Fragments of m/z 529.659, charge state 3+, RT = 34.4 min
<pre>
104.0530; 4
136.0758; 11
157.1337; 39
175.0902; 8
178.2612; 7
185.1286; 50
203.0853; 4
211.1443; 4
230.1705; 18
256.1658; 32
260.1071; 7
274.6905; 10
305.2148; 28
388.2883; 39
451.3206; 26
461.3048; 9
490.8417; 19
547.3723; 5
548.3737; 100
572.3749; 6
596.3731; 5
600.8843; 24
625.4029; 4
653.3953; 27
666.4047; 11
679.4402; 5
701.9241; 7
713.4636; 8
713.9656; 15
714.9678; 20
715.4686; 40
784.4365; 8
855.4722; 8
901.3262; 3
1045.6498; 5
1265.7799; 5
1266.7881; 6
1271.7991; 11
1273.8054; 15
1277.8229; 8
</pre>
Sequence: ALAMGYK(+304.21)PK(+304.21)
Probability correct: 0.99
Mods: a TMTpro tag on K7 and a TMTpro tag on K9
Formula: C61[13C]14H125N13[15N]4O17S
Theoretical neutral mass: 1585.9511 Da
Intensity explained: 65%
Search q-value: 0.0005
Taxon: Mus musculus
Neutral mass: 1585.955 Da
Peaks accounted for: y2 at 548.3737, b2 at 185.1286, a2 at 157.1337, b3 at 256.1658, whole tag at 305.2148, internal-GYK(+304.21) at 653.3953, y1 at 451.3206, y5 2+ at 600.8843, y3 2+ at 490.8417, immonium Y at 136.0758, y6 2+ at 666.4047, y2 2+ at 274.6905, internal-MGYK(+304.21) at 784.4365, internal-AM-CO at 175.0902, y7 2+ at 701.9241, internal-AMG at 260.1071, y4 2+ at 572.3749, internal-YK(+304.21) at 596.3731, internal-AM at 203.0853, immonium M at 104.0530

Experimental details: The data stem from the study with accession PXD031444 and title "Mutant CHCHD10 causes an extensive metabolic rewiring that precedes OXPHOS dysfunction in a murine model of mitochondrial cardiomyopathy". The analysed material came from Mus musculus. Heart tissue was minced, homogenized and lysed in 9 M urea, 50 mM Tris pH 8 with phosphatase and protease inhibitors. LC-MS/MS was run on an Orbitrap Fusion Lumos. Sample details: material: heart. Enzyme used for proteolysis: trypsin. These are HCD spectra acquired on Orbitrap Fusion Lumos.